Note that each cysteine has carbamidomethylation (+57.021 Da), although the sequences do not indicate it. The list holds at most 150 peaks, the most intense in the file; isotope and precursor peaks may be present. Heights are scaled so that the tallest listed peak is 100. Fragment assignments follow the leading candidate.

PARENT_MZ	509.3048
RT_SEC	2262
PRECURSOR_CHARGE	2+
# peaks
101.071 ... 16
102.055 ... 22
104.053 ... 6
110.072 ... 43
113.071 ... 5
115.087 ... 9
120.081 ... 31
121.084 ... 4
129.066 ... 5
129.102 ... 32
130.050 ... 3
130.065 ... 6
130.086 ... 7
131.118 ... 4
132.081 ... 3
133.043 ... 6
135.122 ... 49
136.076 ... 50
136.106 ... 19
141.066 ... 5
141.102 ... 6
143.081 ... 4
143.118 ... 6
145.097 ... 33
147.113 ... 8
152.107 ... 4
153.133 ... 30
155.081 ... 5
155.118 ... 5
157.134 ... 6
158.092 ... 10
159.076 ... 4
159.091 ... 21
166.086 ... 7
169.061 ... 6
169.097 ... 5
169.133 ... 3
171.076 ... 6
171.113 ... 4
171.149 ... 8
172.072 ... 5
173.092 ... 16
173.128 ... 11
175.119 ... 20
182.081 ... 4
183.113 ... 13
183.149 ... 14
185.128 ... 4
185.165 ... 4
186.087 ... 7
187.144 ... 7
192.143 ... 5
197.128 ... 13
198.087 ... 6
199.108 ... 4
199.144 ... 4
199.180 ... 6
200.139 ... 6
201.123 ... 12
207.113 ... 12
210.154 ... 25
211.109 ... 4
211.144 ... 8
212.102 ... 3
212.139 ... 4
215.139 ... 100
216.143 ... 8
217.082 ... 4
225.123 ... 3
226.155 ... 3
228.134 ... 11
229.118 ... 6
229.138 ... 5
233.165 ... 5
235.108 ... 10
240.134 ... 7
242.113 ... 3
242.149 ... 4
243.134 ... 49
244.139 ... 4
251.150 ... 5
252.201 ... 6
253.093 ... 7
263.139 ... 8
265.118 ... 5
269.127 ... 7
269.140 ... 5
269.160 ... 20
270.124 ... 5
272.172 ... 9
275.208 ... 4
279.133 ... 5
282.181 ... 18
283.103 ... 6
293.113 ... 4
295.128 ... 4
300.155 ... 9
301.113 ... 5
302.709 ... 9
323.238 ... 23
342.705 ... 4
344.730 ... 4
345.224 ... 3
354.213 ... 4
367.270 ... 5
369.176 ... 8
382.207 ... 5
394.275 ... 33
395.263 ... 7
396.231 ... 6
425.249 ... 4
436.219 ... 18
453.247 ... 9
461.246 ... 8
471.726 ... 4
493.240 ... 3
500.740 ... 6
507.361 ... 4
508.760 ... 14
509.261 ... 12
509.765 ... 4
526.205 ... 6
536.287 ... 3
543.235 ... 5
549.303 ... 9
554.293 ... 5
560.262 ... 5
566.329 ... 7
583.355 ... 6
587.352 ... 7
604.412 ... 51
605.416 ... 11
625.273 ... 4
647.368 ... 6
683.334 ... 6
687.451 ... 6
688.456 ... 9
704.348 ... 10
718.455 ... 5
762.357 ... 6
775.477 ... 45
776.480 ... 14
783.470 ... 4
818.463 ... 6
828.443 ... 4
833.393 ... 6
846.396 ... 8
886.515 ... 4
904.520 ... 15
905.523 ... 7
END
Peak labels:
153.13	y1 +K(+6.02)
210.15	y2 +G
323.24	y3 +L
394.28	y4 +A
507.36	y5 +I
604.41	y6 +P
302.71	y6++
718.46	y7 +N
775.48	y8 +G
904.52	y9 +E
243.13	b2 +LE
300.16	b3 +G
135.12	y1-H2O
136.11	y1-NH3
192.14	y2-H2O
886.52	y9-H2O
225.12	b2-H2O
493.24	b5-H2O
215.14	a2
242.15	int ALG
269.13	int GNP
282.18	int PIA
283.10	int EGN-H2O
301.11	int EGN
382.21	int GNPI
395.26	int PIAL
102.06	imm(E)
216.14	a2 isotope
244.14	b2 isotope
605.42	y6 isotope
776.48	y8 isotope
905.52	y9 isotope
Possible identities: {"LEGNPIALGK(+6.02)": "confident"}
Chemical formula: C39[13C]6H78N12O14
Error: -1.1 ppm
Intensity explained: 39%
Protein match: Mimecan (Ogn, Q62000)
Residues: 272-281
Protein's organism: Mus musculus
Measured neutral mass: 1016.595 Da

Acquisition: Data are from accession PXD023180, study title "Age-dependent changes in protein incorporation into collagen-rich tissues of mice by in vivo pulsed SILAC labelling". The sample was obtained from Mus musculus. Conditions of this sample: treatment: pulsed SILAC heavy lysine diet. Protease for the digest: trypsin. Fragmentation = HCD.